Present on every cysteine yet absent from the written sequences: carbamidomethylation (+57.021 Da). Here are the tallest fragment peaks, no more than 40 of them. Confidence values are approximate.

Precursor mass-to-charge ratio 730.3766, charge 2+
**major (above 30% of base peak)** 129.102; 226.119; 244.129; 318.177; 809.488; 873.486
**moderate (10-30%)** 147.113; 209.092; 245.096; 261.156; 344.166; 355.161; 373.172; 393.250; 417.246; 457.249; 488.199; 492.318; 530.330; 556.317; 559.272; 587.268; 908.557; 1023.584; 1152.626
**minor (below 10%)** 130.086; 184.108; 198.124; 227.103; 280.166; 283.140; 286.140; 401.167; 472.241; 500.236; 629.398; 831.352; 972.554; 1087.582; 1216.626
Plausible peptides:
* DKEDVPM(ox)VLVGNK (confidence 99%)
Modifications: oxidation on M7
Elemental formula: C62H106N16O22S
Calculated monoisotopic mass: 1458.7388 Da
Bond coverage: 10 of 12
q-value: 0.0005
Protein: small monomeric GTPase (LOC118269644, A0A2H1X0W0)
Protein positions: 105-117
Organism: Spodoptera frugiperda
Marked peaks:
129.102 y1-H2O
130.086 y1-NH3
147.113 y1
226.119 b2-H2O
227.103 b2-NH3
244.129 b2
245.096 PM(ox) internal
261.156 y2
318.177 y3
344.166 VPM(ox) internal
355.161 b3-H2O
373.172 b3
417.246 y4
457.249 PM(ox)VL internal
472.241 KEDV internal
488.199 b4
530.330 y5
556.317 PM(ox)VLV internal
559.272 a5
587.268 b5
629.398 y6
809.488 y8-CH4SO
831.352 b7
873.486 y8
908.557 y9-CH4SO
972.554 y9
1023.584 y10-CH4SO
1087.582 y10
1152.626 y11-CH4SO
1216.626 y11

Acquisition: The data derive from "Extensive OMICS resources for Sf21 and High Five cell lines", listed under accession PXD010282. The study covers Spodoptera frugiperda and Trichoplusia ni. Conditions of this sample: strain: Sf21; material: cells; extract: tryptic peptides, high pH reversed-phase prefractionated; method: MaxQuant Andromeda peak list, HCD FTMS. Digestion protease: trypsin. Fragment peaks have been charge-reduced to 1+ wherever their charge could be determined.